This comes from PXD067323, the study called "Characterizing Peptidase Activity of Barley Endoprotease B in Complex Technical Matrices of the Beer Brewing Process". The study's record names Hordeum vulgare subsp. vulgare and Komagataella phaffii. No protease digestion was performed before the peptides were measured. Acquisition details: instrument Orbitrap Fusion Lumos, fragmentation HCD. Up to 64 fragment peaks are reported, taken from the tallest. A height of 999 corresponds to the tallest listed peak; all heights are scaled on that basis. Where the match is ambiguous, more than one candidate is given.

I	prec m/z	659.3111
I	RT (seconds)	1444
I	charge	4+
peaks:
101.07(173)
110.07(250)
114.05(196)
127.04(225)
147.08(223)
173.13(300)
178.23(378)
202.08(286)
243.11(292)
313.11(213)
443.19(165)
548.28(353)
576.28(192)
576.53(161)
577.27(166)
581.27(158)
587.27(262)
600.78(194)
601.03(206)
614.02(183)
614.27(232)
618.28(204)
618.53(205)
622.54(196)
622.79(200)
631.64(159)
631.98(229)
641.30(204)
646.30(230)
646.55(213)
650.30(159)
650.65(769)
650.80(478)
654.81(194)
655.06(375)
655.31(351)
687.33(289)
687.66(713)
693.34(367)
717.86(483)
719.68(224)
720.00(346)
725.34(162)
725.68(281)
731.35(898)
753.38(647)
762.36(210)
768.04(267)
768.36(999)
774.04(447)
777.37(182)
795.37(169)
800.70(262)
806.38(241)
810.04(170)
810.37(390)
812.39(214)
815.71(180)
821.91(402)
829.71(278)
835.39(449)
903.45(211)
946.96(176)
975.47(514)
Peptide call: (+42.01)-ASNQNQGSYHAGETKARTEEKTGQ
Match confidence: very high
Modified residues: acetylation on the N-terminus; Formula: C106H168N36O43; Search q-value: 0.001; Observed mass: 2633.215 Da; Order taken from the database: S2-N3, G12-K21, T22-G23
Ion assignments: y1 = 147.08, y13++ = 717.86, y14++ = 753.38, y15++ = 821.91, y15+++ = 548.28, y16++ = 903.45, y17++ = 946.96, y17+++ = 631.64, y18++ = 975.47, y18+++ = 650.65, y19+++ = 693.34, y20+++ = 731.35, y21+++ = 774.04, b1 = 114.05, b4 = 443.19, b21+++ = 777.37, precursor-H2O++++ = 654.81, precursor-NH3++++ = 655.06, Q immonium = 101.07, H immonium = 110.07, y17+++ M+1 = 631.98, precursor-NH3++++ M+1 = 655.31